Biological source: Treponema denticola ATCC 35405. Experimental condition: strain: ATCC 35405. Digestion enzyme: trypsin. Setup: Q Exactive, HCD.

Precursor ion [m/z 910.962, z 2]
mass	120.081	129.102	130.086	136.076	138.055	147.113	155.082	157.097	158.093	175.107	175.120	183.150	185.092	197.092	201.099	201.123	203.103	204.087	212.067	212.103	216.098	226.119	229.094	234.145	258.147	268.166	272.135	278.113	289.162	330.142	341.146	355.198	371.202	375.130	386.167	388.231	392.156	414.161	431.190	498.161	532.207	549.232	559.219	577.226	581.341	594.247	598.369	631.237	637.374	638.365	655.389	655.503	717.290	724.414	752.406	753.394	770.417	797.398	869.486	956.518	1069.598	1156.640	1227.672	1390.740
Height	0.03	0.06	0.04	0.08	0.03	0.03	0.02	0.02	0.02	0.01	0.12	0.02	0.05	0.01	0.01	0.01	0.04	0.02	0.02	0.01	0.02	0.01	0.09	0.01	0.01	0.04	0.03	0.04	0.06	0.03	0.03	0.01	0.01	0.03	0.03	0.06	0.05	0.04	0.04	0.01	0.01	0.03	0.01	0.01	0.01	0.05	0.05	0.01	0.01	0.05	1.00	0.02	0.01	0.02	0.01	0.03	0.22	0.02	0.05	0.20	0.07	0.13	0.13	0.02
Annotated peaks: y1 175.120, y2 289.162, y3 388.231, y5 598.369, y6 655.389, y7 770.417, y8 869.486, y9 956.518, y10 1069.598, y11 1156.640, y12 1227.672, y13 1390.740, b2 203.103, b4 431.190, b5 594.247, y1-NH3 158.093, y2-NH3 272.135, y3-NH3 371.202, y5-NH3 581.341, y6-NH3 638.365, y7-NH3 753.394, b2-H2O 185.092, b4-NH3 414.161, b5-NH3 577.226, a2 175.107, int. GP 155.082, int. NN-CO 201.099, int. SI 201.123, int. TN 216.098, int. NN 229.094, int. GPI 268.166, int. NY 278.113, int. TNN 330.142, int. NNY 392.156, immonium Y 136.076
Rank 1: TTNNYASISVN(deam)GPIVNR - near certain, 99%
Monoisotopic mass: 1819.9064 Da | Backbone bonds with an ion: 13 of 16 | Source protein: Uncharacterized protein (TDE_1327, Q73N29) | Precursor neutral mass: 1819.909 Da